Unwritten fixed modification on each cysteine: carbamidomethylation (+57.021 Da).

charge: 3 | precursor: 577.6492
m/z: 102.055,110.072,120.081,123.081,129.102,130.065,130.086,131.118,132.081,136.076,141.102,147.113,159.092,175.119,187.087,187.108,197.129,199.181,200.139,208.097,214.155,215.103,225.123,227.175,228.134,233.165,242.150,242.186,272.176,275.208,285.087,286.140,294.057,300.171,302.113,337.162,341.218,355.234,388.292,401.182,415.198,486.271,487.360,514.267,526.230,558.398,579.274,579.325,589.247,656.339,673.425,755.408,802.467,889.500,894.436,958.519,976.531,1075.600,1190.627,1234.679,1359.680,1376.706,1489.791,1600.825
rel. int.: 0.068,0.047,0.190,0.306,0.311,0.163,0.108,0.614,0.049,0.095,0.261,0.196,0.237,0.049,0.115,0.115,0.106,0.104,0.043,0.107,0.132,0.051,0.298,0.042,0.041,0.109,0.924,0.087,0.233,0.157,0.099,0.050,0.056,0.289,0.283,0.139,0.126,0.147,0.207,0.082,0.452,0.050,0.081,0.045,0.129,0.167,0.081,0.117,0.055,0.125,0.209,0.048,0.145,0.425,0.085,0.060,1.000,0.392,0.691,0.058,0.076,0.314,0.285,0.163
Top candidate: LQLWDVSSEDAVLKK - 0.99
Molecular formula: C78H127N19O25; Calculated mass: 1729.9251 Da; Backbone bonds with an ion: 13 of 14; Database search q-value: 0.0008; Precursor neutral mass: 1729.926 Da
Assignments:
- Imm-E, 102.055
- y1-H2O, 129.102
- y1-NH3, 130.086
- y1, 147.113
- Imm-W, 159.092
- internal-VS, 187.108
- a2, 214.155
- internal-DV, 215.103
- b2-NH3, 225.123
- b2, 242.150
- internal-LK, 242.186
- internal-LW-CO, 272.176
- y2, 275.208
- internal-DAV, 286.140
- internal-LW, 300.171
- internal-WD, 302.113
- b3, 355.234
- y3, 388.292
- internal-WDV, 401.182
- internal-LWD, 415.198
- y4, 487.360
- internal-LWDV, 514.267
- y5, 558.398
- b5, 656.339
- y6, 673.425
- b6, 755.408
- y7, 802.467
- y8, 889.500
- y9-H2O, 958.519
- y9, 976.531
- y10, 1075.600
- y11, 1190.627
- y12-NH3, 1359.680
- y12, 1376.706
- y13, 1489.791
- y14-NH3, 1600.825

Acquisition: Sample origin: Nicotiana benthamiana. Sample details: material: leaf; extract: streptavidin-enriched biotinylated proteins; treatment: biotin labelling; method: Q Exactive HF, top7; pooled peak list. Digestion of the proteins employed trypsin. Fragment m/z values are singly charged equivalents where a charge could be assigned, and as recorded otherwise.